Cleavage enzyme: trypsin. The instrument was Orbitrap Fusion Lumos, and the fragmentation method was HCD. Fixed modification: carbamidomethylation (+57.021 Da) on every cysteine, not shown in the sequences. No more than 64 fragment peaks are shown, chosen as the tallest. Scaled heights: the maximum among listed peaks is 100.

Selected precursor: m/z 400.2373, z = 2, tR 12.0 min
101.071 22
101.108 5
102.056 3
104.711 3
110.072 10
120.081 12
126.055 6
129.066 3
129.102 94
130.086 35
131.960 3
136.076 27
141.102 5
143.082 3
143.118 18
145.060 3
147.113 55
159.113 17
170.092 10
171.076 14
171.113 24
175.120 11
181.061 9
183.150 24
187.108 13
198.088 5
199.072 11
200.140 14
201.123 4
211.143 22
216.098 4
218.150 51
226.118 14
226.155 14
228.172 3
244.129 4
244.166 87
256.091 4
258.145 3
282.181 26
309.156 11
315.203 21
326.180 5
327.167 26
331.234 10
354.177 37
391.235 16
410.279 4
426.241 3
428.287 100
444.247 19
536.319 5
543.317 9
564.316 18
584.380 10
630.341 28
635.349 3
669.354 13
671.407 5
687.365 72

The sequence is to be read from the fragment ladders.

Precursor record: m/z 400.2373 | charge 2+ | neutral mass 798.460 Da.

y ions: C-terminus first, starting mass water plus a proton (19.018):
y1 147.113: +128.095 = K
y2 218.150: +71.037 = A
y3 331.234: +113.084 = L/I
y4 428.287: +97.053 = P
y 584.380: +156.093 = a gap consistent with R, or G + V
y 671.407: +87.027 = S
Step from the final y ion to the whole peptide (MH+): 128.06 = Q

Reading, N- to C-terminus: QS[156.093 Da]PLAK (unresolved stretches are given as masses). Read L as L or I.

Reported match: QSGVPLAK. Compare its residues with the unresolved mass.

- GV: calculated 156.090, observed 156.093
The whole peptide comes to 798.460 Da, against 798.460 measured.

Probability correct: 99%
Peaks accounted for: y4 at 428.287; y1-H2O at 129.102; y1 at 147.113; y2 at 218.150; b4-H2O at 354.177; y1-NH3 at 130.086; internal-PLA at 282.181; a1 at 101.071; b6-H2O at 564.316; p-H2O^2 at 391.235; internal-SGV-H2O at 226.118; y2-H2O at 200.140; b2-NH3 at 199.072; y6 at 584.380; y3 at 331.234; y7 at 671.407; b2-H2O at 198.088; imm. K at 101.108; y2-NH3 at 201.123; internal-SGV at 244.129; b3-NH3 at 256.091; y4-H2O at 410.279; b2 at 216.098; b7-H2O at 635.349